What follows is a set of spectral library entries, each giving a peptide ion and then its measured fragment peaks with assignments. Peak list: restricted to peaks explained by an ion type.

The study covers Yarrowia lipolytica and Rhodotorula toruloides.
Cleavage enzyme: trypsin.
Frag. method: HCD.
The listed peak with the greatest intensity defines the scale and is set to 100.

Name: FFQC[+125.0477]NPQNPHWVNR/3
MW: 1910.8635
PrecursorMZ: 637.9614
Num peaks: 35
110.071 6 Imm-H
120.080 68 Imm-F
175.119 5 y_1
212.102 11 internal NP
226.118 11 internal PQ
267.148 64 a_2
276.133 6 internal FQ
289.160 5 y_2
295.142 19 b_2
340.159 11 internal NPQ
343.106 5 internal C[+125.0477]N
356.185 7 y_5^2+
357.122 7 internal QC[+125.0477]
388.230 8 y_3
404.715 10 y_6^2+
423.204 6 b_3
525.764 6 y_8^2+
539.915 12 y_12^3+
565.787 5 y_9-NH3^2+
574.294 100 y_9^2+
588.939 10 y_13^3+
622.799 5 y_10-NH3^2+
631.312 25 y_10^2+
632.283 5 precursor-NH3^3+
711.374 6 y_5
736.829 9 y_11-NH3^2+
745.342 60 y_11^2+
765.295 4 b_5
800.859 57 y_12-NH3^2+
808.421 46 y_6
809.382 33 y_12^2+
882.903 13 y_13^2+
922.464 20 y_7
1050.516 4 y_8
1147.575 23 y_9
Probability correct: 99%

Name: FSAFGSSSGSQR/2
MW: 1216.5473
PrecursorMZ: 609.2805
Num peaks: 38
120.080 36 Imm-F
131.081 1 internal SA-CO
159.076 1 internal SA
175.118 5 y_1
191.117 10 internal AF-CO
205.096 2 internal FG
207.112 15 a_2
217.096 34 b_2-H2O
219.112 4 internal AF
235.106 14 b_2
276.132 2 internal AFG
288.133 40 b_3-H2O
303.175 2 y_2
306.143 12 b_3
363.165 2 internal SAFG
390.211 1 y_3
425.217 11 a_4
447.229 7 y_4
447.705 3 y_9-H2O^2+
453.214 2 b_4
456.711 9 y_9^2+
483.224 3 y_10-H2O^2+
492.229 5 y_10^2+
526.742 2 y_11-H2O^2+
534.261 11 y_5
535.747 2 y_11^2+
579.255 1 b_6-H2O
600.276 3 precursor-H2O^2+
621.294 20 y_6
708.325 26 y_7
747.338 5 y_8-H2O
765.347 100 y_8
894.403 3 y_9-H2O
895.388 1 y_9-NH3
912.414 57 y_9
965.441 2 y_10-H2O
983.452 28 y_10
1070.482 13 y_11
Probability correct: 99%

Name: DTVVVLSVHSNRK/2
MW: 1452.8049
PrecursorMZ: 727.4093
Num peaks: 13
110.070 8 Imm-H
298.141 34 b_3-H2O
316.150 42 b_3
415.221 65 b_4
514.286 23 b_5
520.307 30 y_9^2+
569.845 36 y_10^2+
641.354 34 y_5
740.421 23 y_6
827.455 77 y_7
940.542 100 y_8
1039.615 77 y_9
1138.673 36 y_10
Probability correct: 99%

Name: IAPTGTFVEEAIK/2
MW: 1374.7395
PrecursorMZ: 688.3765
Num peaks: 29
129.102 3 y_1-H2O
130.086 5 y_1-NH3
147.112 8 y_1
157.132 13 a_2
171.112 23 internal PT-CO
181.095 3 internal PT-H2O
185.127 12 b_2
199.107 21 internal PT
238.117 3 internal PTG-H2O
256.128 4 internal PTG
331.233 6 y_3
357.177 7 internal PTGT
429.200 4 internal VEEA
460.276 6 y_4
504.241 5 internal PTGTF
538.781 6 y_10-H2O^2+
587.311 26 y_11-H2O^2+
589.318 11 y_5
596.316 100 y_11^2+
622.832 5 y_12-H2O^2+
631.834 14 y_12^2+
835.450 18 y_7
936.499 10 y_8
975.518 5 y_9-H2O
993.524 58 y_9
1045.519 4 b_10
1076.558 8 y_10-H2O
1094.572 57 y_10
1191.623 39 y_11
Probability correct: 99%